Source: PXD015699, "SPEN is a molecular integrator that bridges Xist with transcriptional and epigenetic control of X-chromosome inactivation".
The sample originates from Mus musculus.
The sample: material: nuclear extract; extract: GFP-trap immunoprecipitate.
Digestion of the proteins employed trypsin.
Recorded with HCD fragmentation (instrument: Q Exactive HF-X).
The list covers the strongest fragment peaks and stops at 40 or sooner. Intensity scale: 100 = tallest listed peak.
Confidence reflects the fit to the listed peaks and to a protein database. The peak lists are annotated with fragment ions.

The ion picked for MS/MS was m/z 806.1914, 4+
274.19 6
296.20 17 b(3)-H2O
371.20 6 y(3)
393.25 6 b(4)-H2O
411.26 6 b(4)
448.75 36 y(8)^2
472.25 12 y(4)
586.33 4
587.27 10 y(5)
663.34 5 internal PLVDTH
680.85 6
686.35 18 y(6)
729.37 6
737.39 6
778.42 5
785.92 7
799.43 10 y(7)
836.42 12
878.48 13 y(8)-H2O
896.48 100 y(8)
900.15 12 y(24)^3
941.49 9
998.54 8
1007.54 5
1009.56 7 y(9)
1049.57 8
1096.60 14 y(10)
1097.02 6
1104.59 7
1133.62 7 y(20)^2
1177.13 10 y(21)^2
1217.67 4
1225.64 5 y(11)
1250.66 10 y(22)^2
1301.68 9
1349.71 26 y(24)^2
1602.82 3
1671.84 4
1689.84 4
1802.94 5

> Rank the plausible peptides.
ISLPLPTFSSLNLRETNLESLPLVDTHSK
ID confidence: 99%

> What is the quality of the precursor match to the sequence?
Error in ppm: +0.7 (calculated m/z 806.1909).

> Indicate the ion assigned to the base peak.
m/z 896.48, ion y(8), the last 8 residues (PLVDTHSK), charge 1+.

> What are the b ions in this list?
b4.